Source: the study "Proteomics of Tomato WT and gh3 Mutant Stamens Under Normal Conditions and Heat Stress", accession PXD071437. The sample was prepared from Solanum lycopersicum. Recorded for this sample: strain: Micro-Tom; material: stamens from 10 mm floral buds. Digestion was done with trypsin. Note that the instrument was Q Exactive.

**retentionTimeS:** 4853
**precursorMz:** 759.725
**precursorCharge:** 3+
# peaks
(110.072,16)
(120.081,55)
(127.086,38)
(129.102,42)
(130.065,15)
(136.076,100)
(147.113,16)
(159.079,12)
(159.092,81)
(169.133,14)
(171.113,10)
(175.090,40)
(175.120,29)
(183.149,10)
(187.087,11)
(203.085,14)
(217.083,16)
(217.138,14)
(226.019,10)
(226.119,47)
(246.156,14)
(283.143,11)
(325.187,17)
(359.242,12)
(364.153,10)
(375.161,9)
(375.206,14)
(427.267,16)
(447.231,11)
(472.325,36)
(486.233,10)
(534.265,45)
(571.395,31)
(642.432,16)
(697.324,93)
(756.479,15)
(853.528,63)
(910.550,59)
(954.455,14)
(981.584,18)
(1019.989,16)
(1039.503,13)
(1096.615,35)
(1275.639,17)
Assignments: 175.120 y(1) +R, 246.156 y(2) +A, 359.242 y(3) +I, 472.325 y(4) +L, 571.395 y(5) +V, 642.432 y(6) +A, 756.479 y(7) +N, 853.528 y(8) +P, 427.267 y(8)^2, 910.550 y(9) +G, 981.584 y(10) +A, 1096.615 y(11) +D, 217.083 b(2) +SE, 159.079 internal GT, 171.113 internal VA, 226.119 internal PQ, 283.143 internal PNA, 325.187 internal PQV, 364.153 internal TFD, 120.081 F immonium, 136.076 Y immonium
Proposed peptides:
- SEGTPQVAYTFDAGPNAVLIAR: 99%
Modifications: none; Share of listed intensity explained: 52%; Backbone bonds with an ion: 12 of 21; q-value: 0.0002; From protein: Mvd1 C-terminal domain-containing protein (A0A3Q7FYQ5); Organism: Solanum lycopersicum; Order taken from the database: S1-E2, G3-F11